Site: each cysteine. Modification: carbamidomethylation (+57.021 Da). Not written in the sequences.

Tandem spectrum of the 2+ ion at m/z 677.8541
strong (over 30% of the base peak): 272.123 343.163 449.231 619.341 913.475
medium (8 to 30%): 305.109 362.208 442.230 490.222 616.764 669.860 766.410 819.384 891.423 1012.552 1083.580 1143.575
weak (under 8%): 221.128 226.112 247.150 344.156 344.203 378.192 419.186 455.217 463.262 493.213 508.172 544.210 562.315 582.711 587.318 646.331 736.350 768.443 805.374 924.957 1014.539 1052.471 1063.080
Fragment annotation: 913.475 [y9+]; 619.341 [y7+]; 449.231 [y5+]; 343.163 [b4+]; 272.123 [b3+]; 1083.580 [y11+]; 766.410 [y8+]; 1012.552 [y10+]; 442.230 [b5+]; 362.208 [y4+]; 562.315 [y6+]
Top candidate: GDVAVFFGLSGTGK
How sure: 0.99
Calculated monoisotopic mass: 1353.6929 Da | Share of listed intensity explained: 64% | Bond coverage: 8 of 13 | Observed mass: 1353.694 Da

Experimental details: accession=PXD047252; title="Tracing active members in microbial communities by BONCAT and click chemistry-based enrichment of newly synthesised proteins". Organisms in this study: Saccharomyces cerevisiae and Escherichia coli str. K-12 substr. W3110. Sample details: extract: newly synthesised protein eluate (amino acid-blocked streptavidin beads). The digestion used trypsin. For these measurements the instrument was Bruker Daltonics timsTOF series.